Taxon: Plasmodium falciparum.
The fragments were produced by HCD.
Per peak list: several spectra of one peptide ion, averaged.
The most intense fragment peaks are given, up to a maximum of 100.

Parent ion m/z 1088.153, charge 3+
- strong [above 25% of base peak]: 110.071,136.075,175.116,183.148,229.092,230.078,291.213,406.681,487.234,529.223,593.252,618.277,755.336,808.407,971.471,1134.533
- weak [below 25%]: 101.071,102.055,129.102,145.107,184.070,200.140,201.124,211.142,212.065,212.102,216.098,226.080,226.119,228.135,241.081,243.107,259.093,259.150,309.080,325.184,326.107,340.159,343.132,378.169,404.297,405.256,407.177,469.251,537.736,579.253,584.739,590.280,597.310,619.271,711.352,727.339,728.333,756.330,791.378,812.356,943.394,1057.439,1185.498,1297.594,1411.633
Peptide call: [iTRAQ4plex]-NNNMHGMNQPINNNNNYYYPNQFFR (very strong)
Elemental formula: C139[13C]3H200N43[15N]O42S2; Bonds covered: 17 of 24; Order not shown by the fragments: P10-N15
Annotation: [(175.116, "y1"), (469.251, "y3"), (597.310, "y4"), (711.352, "y5"), (808.407, "y6"), (971.471, "y7"), (1134.533, "y8"), (1297.594, "y9"), (1411.633, "y10"), (259.150, "b1"), (487.234, "b3"), (618.277, "b4"), (755.336, "b5"), (378.169, "b5++"), (812.356, "b6"), (406.681, "b6++"), (943.394, "b7"), (1057.439, "b8"), (529.223, "b8++"), (1185.498, "b9"), (593.252, "b9++"), (791.378, "y6-NH3"), (584.739, "b9-NH3++"), (590.280, "a4"), (727.339, "a5"), (183.148, "PI-CO internal"), (200.140, "IN-CO internal"), (211.142, "PI internal"), (212.102, "PN internal"), (226.119, "QP internal"), (228.135, "IN internal"), (229.092, "NN internal"), (243.107, "NQ internal"), (325.184, "PIN internal"), (340.159, "NQP internal"), (343.132, "NNN internal"), (101.071, "Imm-Q"), (110.071, "Imm-H"), (136.075, "Imm-Y"), (145.107, "whole tag"), (407.177, "b6++ M+1"), (619.271, "b4 M+1"), (728.333, "a5 M+1"), (756.330, "b5 M+1")]